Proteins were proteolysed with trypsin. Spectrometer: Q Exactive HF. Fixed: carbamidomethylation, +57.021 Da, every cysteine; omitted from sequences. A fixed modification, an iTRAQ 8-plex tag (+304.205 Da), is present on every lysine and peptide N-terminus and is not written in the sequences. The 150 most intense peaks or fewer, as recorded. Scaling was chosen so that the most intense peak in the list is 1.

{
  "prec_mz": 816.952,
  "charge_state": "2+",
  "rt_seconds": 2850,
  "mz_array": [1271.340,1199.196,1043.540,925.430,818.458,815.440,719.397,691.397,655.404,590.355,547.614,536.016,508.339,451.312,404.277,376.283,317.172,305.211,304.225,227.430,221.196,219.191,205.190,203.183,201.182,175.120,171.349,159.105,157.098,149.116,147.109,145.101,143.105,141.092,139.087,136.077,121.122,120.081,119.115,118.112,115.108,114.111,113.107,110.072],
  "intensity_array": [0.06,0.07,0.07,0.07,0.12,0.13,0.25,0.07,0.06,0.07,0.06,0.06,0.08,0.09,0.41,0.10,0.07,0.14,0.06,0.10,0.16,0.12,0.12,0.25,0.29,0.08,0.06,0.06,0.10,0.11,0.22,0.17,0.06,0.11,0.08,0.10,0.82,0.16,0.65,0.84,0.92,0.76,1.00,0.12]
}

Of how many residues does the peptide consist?
Length: 8 residues.

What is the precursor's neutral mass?
Mass (neutral) 1631.889 Da, computed as (m/z − 1.00728) × 2.

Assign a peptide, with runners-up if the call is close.
VWEVCFGK
Match confidence: 98%
Could also be: -

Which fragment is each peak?
113.11 -> reporter ion, 115.11 -> reporter ion, 118.11 -> reporter ion, 121.12 -> reporter ion, 114.11 -> reporter ion, 119.12 -> reporter ion, 404.28 -> b1, 719.40 -> b3, 305.21 -> whole tag, 376.28 -> a1, 451.31 -> y1, 508.34 -> y2, 1043.54 -> y6, 590.36 -> b2, 691.40 -> a3, 655.40 -> y3

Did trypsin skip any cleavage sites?
No missed sites.

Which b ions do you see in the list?
b1, b2 and b3.

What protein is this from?
BHLH domain-containing protein (A0A8C2RTK5), residues 1012 to 1019; number of other genes with the same peptide: 3.